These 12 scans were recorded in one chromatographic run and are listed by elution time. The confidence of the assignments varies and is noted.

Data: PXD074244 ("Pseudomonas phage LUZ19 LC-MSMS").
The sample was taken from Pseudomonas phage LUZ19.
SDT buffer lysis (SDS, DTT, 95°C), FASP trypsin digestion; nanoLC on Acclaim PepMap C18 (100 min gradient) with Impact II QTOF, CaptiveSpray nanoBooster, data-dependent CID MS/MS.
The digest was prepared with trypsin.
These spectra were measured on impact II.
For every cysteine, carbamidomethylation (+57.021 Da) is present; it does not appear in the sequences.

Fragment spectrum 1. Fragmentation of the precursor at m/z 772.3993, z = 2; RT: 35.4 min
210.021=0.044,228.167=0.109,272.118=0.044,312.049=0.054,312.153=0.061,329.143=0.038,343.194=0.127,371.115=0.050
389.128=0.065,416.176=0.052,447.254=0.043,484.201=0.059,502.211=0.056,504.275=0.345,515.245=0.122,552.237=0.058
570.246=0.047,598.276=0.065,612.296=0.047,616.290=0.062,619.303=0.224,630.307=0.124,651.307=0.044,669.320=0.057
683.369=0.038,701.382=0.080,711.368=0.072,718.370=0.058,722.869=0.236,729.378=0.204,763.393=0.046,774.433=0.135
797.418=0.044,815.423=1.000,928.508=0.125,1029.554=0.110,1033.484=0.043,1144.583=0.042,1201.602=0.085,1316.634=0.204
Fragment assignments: y5 at 447.254, y6 +G at 504.275, y7 +D at 619.303, y8 +V at 718.370, y9 +P at 815.423, y10 +L at 928.508, y11 +T at 1029.554, y12 +D at 1144.583, y13 +G at 1201.602, y14 +N[+0.9840] at 1316.634, y15++ +K at 722.869, b3 +VKN[+0.9840] at 343.194, b5 +GD at 515.245, b6 +T at 616.290, b7 +L at 729.378, y9-H2O at 797.418, b6-H2O at 598.276, b7-H2O at 711.368, a7 at 701.382, parent-H2O++ at 763.393, internal-PVD at 312.153, internal-VDGG at 329.143, internal-N[+0.9840]GDT at 389.128, internal-KN[+0.9840]GD at 416.176
Call: VKN[+0.9840]GDTLPVDGGGSVK, probability 99%
Measured neutral mass: 1542.784 Da

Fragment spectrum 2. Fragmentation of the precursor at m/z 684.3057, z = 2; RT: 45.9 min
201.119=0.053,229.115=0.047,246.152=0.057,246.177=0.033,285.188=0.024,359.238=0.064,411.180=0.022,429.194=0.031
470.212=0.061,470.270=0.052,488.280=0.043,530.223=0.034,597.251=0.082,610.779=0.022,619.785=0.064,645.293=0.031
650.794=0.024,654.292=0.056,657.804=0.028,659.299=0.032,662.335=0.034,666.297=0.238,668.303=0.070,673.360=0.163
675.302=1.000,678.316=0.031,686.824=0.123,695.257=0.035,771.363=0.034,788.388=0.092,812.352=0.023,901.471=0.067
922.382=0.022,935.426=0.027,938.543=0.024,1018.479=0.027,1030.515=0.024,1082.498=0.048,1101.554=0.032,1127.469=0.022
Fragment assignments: y2 +AR at 246.152, y3 +L at 359.238, y4 +E at 488.280, y6 +GQ at 673.360, y7 +D at 788.388, y8 +L at 901.471, y9 +E at 1030.515, y10 +A at 1101.554, b6 at 695.257, y4-H2O at 470.270, y7-NH3 at 771.363, parent-H2O++ at 675.302, internal-AELD at 429.194
Call: EVAELDGQELAR plus a calcium ion in place of two protons (+37.947 Da), site not determined, probability 90%
Measured neutral mass: 1366.597 Da

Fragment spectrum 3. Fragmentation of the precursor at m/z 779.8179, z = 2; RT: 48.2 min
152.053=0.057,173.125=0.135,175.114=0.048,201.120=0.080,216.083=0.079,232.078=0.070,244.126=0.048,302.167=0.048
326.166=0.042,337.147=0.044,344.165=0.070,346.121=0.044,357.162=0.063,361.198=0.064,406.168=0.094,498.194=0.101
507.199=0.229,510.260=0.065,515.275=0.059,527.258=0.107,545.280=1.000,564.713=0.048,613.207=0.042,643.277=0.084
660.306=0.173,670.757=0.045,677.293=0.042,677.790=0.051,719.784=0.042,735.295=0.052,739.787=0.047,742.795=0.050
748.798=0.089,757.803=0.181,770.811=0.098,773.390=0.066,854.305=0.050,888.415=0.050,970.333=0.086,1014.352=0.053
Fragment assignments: no assignments
Call: unassigned
Measured neutral mass: 1557.621 Da

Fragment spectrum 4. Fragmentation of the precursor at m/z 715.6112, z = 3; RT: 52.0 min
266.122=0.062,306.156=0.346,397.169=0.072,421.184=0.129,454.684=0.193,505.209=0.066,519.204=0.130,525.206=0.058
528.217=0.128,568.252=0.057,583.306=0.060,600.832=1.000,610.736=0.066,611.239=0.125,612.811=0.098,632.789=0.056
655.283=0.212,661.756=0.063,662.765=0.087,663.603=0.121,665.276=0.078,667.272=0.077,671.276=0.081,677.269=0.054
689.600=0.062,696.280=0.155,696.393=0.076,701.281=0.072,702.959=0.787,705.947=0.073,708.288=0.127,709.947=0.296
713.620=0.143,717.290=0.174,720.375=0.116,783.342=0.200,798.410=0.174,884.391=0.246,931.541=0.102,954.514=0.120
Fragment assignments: y2 +MR at 306.156, y3 +D at 421.184, y4 +F at 568.252, y5 +S at 655.283, y6 +Q at 783.342, y7 +T at 884.391, b2 +HQ at 266.122, b4 +FD at 528.217, b5 +H at 665.276, b6++ +Q at 397.169, b7++ +D at 454.684
Call: HQFDHQDEWTQSFDMR and a potassium ion in place of a proton (+37.956 Da), position not fixed by the fragments, probability 90%
Measured neutral mass: 2143.812 Da

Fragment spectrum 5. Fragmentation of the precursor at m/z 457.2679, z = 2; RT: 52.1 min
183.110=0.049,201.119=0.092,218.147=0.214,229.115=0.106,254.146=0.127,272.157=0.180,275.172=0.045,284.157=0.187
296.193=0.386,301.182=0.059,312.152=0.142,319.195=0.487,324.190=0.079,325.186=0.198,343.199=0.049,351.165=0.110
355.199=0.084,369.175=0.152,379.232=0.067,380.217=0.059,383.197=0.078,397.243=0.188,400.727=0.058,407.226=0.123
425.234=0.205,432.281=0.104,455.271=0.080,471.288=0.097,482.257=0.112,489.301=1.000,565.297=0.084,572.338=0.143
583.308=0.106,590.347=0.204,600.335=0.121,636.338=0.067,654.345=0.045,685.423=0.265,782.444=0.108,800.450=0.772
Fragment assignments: y2 +AK at 218.147, y3 +T at 319.195, y4 +L at 432.281, y5 +G at 489.301, y6 +T[-18.0106] at 572.338, y7 +L at 685.423, y8 +D at 800.450, y8++ at 400.727, b2 +LD at 229.115, b4 +LT[-18.0106] at 425.234, b5 +G at 482.257, y3-H2O at 301.182, y5-H2O at 471.288, y8-H2O at 782.444, b3-H2O at 324.190, b4-H2O at 407.226, a2 at 201.119, a4 at 397.243, internal-LT[-18.0106]G at 254.146, internal-GLT at 272.157, internal-DLT[-18.0106] at 312.152, internal-T[-18.0106]GLT at 355.199, internal-DLT[-18.0106]G at 369.175
Call: LDLT[-18.0106]GLTAK, probability 50%; alternatively LD[-18.0106]LTGLTAK, probability 20%; alternatively another sequence or form, probability 30%
Too few site-determining ions to place the modification firmly.
Measured neutral mass: 912.521 Da

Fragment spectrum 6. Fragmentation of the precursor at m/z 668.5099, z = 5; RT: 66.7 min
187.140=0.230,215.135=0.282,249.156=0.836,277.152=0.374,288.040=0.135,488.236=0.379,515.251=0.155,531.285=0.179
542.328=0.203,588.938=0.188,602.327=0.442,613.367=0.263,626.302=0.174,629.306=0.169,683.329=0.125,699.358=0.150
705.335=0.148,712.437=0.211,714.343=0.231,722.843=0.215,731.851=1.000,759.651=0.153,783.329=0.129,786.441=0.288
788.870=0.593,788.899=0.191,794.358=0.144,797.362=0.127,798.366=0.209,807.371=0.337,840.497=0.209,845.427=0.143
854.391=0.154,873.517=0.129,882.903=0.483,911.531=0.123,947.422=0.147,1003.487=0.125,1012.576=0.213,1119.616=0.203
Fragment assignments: y4 at 531.285, y5 +A at 602.327, y7 +AL at 786.441, y11++ at 626.302, y12++ +N at 683.329, y13++ +P at 731.851, y14++ +N at 788.870, y15++ +M at 854.391, y16++ +G at 882.903, y17++ +E at 947.422, b2 +YL at 277.152, b9++ at 515.251, b11++ +LD at 629.306, y13-H2O++ at 722.843, b13-H2O++ at 714.343, b15-H2O++ at 807.371, a2 at 249.156
Call: YLSQEATHVLDSTEGMNPNDALQALAQQQK + a calcium ion in place of two protons (+37.947 Da) (site open), probability 40%; alternatively another sequence or form, probability 60%
Measured neutral mass: 3337.513 Da

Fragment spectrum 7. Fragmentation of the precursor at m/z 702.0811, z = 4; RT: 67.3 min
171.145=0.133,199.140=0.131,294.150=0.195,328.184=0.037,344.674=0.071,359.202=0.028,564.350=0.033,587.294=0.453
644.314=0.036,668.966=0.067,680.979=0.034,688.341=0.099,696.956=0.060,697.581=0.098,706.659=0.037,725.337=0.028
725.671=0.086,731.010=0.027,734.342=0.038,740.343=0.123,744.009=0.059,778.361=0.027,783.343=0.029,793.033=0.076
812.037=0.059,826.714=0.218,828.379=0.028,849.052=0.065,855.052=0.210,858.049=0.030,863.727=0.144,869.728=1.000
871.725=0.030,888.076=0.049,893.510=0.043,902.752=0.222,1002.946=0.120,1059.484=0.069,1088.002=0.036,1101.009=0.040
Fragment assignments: y3 +SPR at 359.202, y5 +PM at 587.294, y5++ at 294.150, y6 +T at 688.341, y6++ at 344.674, y20+++ at 744.009, y21+++ +F at 793.033, y22+++ +T at 826.714, y23+++ +E at 869.728, y24+++ +V at 902.752, b2 +VV at 199.140, b3 +E at 328.184, b18++ at 1002.946, b19++ +L at 1059.484, b20-H2O++ at 1101.009, parent-H2O++++ at 697.581
Call: VVETFIDRDLGDAVYSEGLTPMSPR plus a calcium ion in place of two protons (+37.947 Da), site not determined, probability 40%; alternatively another sequence or form, probability 60%
Measured neutral mass: 2804.295 Da

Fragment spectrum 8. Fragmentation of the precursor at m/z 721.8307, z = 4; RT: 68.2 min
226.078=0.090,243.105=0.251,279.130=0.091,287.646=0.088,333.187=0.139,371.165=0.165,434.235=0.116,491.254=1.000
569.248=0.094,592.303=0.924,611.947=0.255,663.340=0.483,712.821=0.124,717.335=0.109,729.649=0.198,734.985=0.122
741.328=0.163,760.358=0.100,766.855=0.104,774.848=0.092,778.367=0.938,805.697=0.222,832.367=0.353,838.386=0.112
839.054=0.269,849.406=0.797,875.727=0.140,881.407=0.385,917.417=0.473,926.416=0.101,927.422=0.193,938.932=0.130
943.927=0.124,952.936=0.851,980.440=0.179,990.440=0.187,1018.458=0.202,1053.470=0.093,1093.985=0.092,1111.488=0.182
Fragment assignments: y3 +GTR at 333.187, y4 +T at 434.235, y5 +G at 491.254, y6 +T at 592.303, y7 +A at 663.340, y8 +D at 778.367, y9 +A at 849.406, y10 +M at 980.440, y22++ at 1093.985, b2 +NQ at 243.105, b3 +Q at 371.165, y6-H2O++ at 287.646, y8-H2O at 760.358, y9-NH3 at 832.367, b2-NH3 at 226.078, parent-H2O++++ at 717.335
Call: NQQVDLTAENVAQVDLGAMADATGTGTR and a potassium ion in place of a proton (+37.956 Da), position not fixed by the fragments, probability 40%; alternatively another sequence or form, probability 60%
Measured neutral mass: 2883.294 Da

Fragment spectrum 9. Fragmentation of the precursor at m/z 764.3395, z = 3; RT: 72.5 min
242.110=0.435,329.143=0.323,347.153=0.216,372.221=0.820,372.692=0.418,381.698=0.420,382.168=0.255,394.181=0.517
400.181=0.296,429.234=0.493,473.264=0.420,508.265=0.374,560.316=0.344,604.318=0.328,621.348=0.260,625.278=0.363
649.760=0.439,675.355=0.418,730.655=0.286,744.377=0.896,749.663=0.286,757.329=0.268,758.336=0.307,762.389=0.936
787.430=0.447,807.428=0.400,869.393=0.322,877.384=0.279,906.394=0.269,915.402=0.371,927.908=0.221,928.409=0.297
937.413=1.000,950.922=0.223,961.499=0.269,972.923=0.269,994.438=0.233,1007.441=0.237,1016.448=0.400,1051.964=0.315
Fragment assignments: y3 +FWR at 508.265, y4 +L at 621.348, y5 +W at 807.428, y17++ at 937.413, y18++ +A at 972.923, y19++ +S at 1016.448, y20++ +A at 1051.964, y21+++ +S at 730.655, b4 at 347.153, y4-NH3 at 604.318, y17-H2O++ at 928.409, y19-H2O++ at 1007.441, b3-H2O at 242.110, b4-H2O at 329.143, b5-H2O at 400.181, parent-H2O+++ at 758.336
Call: TSASAPGGGTTSGLDGEWLFWR plus a calcium ion in place of two protons (+37.947 Da), site not determined, probability 40%; alternatively another sequence or form, probability 60%
Measured neutral mass: 2289.997 Da

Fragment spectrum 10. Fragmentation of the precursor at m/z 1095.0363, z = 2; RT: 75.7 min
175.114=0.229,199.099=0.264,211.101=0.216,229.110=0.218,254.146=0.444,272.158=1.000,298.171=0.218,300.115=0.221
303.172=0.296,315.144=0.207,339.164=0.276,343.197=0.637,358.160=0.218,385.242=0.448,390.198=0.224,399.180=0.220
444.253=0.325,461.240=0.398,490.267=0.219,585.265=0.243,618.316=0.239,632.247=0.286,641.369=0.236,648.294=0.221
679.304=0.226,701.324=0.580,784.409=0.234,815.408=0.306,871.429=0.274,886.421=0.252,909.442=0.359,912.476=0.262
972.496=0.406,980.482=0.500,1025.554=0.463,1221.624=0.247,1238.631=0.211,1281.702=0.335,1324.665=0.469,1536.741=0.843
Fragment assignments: y7 at 784.409, y8 +Q at 912.476, y9 +L at 1025.554, y12 +SPD at 1324.665, y14 +PD at 1536.741, b3 +GTL at 272.158, b4 +A at 343.197, b5 +F at 490.267, b3-H2O at 254.146
Call: GTLAFYPDSPDLQWD[-18.0106]GLGVR, probability 35%; alternatively another sequence or form, probability 65%
Measured neutral mass: 2188.058 Da

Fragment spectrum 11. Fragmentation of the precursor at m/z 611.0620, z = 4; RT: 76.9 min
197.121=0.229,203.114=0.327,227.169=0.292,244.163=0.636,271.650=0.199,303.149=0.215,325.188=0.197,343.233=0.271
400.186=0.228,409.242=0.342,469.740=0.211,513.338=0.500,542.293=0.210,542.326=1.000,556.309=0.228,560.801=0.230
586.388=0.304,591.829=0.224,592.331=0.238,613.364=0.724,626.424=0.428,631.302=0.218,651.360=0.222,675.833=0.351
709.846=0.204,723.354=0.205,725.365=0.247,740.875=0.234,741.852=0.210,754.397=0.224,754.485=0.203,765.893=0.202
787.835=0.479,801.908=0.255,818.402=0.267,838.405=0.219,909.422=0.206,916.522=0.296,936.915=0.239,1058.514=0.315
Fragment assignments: y2 +PK at 244.163, y3 +V at 343.233, y5 +AV at 513.338, y6 +L at 626.424, y7 +Q at 754.485, y12++ at 675.833, y13++ +V at 725.365, y14++ +W at 818.402, y18++ at 1058.514, b5 at 542.326
Call: ILVTDYTWVDDTNIQLAVVPK + a potassium ion in place of a proton (+37.956 Da) (site open), probability 90%
Measured neutral mass: 2440.219 Da

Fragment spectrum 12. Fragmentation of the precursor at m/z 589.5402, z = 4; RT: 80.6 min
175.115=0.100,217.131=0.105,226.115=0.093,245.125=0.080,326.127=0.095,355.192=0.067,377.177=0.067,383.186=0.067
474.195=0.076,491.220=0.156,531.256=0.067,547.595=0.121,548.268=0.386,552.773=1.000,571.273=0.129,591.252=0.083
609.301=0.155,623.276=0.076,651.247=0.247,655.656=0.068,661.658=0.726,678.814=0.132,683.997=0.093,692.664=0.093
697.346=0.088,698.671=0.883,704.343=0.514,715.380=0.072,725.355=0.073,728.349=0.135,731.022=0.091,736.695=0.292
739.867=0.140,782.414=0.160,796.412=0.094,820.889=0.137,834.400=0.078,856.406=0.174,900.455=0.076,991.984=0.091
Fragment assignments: no assignments
Call: not identified
Measured neutral mass: 2354.132 Da